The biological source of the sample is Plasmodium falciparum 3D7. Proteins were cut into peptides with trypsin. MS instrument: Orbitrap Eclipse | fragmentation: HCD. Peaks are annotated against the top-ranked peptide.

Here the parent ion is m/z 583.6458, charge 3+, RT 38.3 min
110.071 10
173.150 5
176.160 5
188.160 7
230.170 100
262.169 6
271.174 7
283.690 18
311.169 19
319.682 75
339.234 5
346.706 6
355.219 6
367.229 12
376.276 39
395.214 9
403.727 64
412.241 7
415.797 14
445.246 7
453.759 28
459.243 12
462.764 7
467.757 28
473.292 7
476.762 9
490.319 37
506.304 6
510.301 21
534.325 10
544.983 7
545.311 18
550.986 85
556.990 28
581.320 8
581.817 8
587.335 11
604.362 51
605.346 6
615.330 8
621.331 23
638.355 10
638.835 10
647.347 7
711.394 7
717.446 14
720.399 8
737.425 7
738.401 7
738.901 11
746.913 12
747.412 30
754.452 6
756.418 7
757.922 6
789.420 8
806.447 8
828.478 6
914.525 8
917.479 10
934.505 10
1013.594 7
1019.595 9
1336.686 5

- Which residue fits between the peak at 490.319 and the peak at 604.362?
  The match is asparagine (N): gap 114.043, residue mass 114.043.

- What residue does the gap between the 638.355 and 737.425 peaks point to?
  It works out to 99.070, which fits valine (V) (residue mass 99.068).

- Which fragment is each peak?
  376.276 y_1 +K(tmt), 490.319 y_2 +N, 604.362 y_3 +N, 717.446 y_4 +I, 367.229 b_1 +(tmt)-H, 262.169 b_2(2+) +R, 638.355 b_3 +D, 319.682 b_3(2+), 737.425 b_4 +V, 473.292 y_2-17, 587.335 y_3-17, 828.478 y_5-17, 914.525 y_6-98, 1013.594 y_7-98, 506.304 b_2-17, 621.331 b_3-17, 311.169 b_3-17(2+), 720.399 b_4-17, 806.447 b_5-98, 403.727 b_5-98(2+), 934.505 b_6-98, 467.757 b_6-98(2+), 581.320 b_8-98(2+), 339.234 a_1, 550.986 p-98(3+), 110.071 imm(H), 230.170 intact tag, 581.817 b_8-98(2+) 13C

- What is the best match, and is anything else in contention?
  (tmt)-HRDVS(ph)QINNK(tmt)
Reliability: very high, 99%
Alternatives: none found

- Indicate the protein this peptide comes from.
  Uncharacterized protein (PF3D7_0723400, Q8IBL9), residues 195 to 204.

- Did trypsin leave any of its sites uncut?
  1 in total, after R2.